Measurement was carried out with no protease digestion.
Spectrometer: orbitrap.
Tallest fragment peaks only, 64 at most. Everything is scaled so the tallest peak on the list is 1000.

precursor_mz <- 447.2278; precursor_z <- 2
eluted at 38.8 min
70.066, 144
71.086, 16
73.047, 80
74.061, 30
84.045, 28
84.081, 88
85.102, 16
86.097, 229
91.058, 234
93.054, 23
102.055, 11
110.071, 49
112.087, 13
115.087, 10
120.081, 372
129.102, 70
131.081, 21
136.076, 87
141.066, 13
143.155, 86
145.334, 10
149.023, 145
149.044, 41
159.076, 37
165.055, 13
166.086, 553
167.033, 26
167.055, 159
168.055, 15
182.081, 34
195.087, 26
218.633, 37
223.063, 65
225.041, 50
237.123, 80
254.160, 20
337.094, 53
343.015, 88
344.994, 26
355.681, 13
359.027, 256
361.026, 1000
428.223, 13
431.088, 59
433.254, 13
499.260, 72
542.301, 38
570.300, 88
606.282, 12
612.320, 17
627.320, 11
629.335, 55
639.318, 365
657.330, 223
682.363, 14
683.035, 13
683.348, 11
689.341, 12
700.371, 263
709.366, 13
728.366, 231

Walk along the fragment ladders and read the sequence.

Precursor at m/z 447.2278 and 2+, hence neutral mass 892.441 Da.

Reading from the N-terminal end, the b series starts at a proton (1.007):
b2 254.160: +253.153 = a gap consistent with P + R
b4 428.223: +174.063 = a gap consistent with A + C, or S + S
b5 499.260: +71.037 = A
b6 570.300: +71.040 = A
b7 657.330: +87.030 = S
b8 728.366: +71.036 = A
The last b ion falls 147.07 short of MH+ minus water, which corresponds to F

Sequence with mass gaps: [253.153 Da][174.063 Da]AASAF.

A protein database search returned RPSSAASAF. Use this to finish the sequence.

The gap of 253.153 is RP, calculated 253.154.
The gap of 174.063 is SS, calculated 174.064.
The peptide's calculated mass is 892.440 Da.

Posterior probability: 99%
Interpreted peaks:
- y1 +F, 166.086
- y2 +A, 237.123
- b2 +RP, 254.160
- b4 +SS, 428.223
- b5 +A, 499.260
- b6 +A, 570.300
- b7 +S, 657.330
- b8 +A, 728.366
- b7-H2O, 639.318
- b8-H2O^2, 355.681
- a6, 542.301
- a7, 629.335
- a8, 700.371
- Imm-P, 70.066
- Imm-R-NH3, 112.087
- Imm-F, 120.081